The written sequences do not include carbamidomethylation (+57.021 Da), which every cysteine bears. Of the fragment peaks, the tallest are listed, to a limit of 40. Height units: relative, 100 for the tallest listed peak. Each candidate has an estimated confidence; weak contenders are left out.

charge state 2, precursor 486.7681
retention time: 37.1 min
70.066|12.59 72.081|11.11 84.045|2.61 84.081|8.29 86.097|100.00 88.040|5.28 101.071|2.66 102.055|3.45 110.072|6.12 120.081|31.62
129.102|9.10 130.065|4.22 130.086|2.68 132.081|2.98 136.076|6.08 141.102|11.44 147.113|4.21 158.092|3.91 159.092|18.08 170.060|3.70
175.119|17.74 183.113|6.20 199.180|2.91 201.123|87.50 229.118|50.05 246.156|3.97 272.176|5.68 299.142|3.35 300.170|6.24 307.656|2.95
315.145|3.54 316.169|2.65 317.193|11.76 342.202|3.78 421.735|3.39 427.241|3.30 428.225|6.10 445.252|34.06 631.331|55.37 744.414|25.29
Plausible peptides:
#1 DLLWQAAR [99%]
PTMs: none
Elemental formula: C44H69N13O12
Theoretical neutral mass: 971.5189 Da
Mass error: +2.9 ppm
Matched intensity: 76%
Backbone bonds with an ion: 6 of 7
Precursor neutral mass: 971.522 Da
Order taken from the database: D1-L2
Peak assignments: y1 = 175.119, y2 = 246.156, y3 = 317.193, y4 = 445.252, y5 = 631.331, y5++ = 316.169, y6 = 744.414, b2 = 229.118, b3 = 342.202, y1-NH3 = 158.092, y3-NH3 = 300.170, y4-H2O = 427.241, y4-NH3 = 428.225, y5-NH3++ = 307.656, a1 = 88.040, a2 = 201.123, internal WQ = 315.145, imm(Q-NH3) = 84.045, imm(L/I) = 86.097, imm(Q) = 101.071, imm(W) = 159.092

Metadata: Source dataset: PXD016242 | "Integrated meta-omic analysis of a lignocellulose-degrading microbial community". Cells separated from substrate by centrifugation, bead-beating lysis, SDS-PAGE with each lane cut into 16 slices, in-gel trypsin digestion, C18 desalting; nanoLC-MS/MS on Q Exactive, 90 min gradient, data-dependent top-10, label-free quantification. The proteins had been digested by trypsin. Acquisition: HCD on Q Exactive.